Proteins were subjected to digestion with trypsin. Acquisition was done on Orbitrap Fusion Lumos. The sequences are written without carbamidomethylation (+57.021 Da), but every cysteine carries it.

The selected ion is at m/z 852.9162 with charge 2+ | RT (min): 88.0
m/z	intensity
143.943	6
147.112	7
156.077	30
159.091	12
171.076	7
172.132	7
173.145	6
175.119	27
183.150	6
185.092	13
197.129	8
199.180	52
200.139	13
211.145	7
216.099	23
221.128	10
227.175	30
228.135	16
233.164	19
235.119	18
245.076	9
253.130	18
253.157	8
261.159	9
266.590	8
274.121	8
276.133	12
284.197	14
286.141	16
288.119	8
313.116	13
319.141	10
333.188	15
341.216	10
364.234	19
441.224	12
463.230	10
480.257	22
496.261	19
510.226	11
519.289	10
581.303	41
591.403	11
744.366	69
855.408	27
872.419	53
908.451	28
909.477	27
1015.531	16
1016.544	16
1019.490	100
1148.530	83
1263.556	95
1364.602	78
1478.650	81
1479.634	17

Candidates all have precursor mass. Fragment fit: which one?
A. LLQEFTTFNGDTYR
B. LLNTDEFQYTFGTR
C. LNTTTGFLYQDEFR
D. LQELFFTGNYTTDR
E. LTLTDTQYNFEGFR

B, namely LLNTDEFQYTFGTR. Series b and y, matched ions: 3 for A, 13 for B, 2 for C, 1 for D and 1 for E.

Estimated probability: 0.99
Peak identities: y1 at 175.119, y3 at 333.188, y4 at 480.257, y5 at 581.303, y6 at 744.366, y7 at 872.419, y8 at 1019.490, y9 at 1148.530, y10 at 1263.556, y11 at 1364.602, y12 at 1478.650, b2 at 227.175, b3 at 341.216, y4-17 at 463.230, y7-17 at 855.408, a2 at 199.180, internal LN-28 at 200.139, internal NT at 216.099, internal LN at 228.135, internal DE at 245.076, internal FQ at 276.133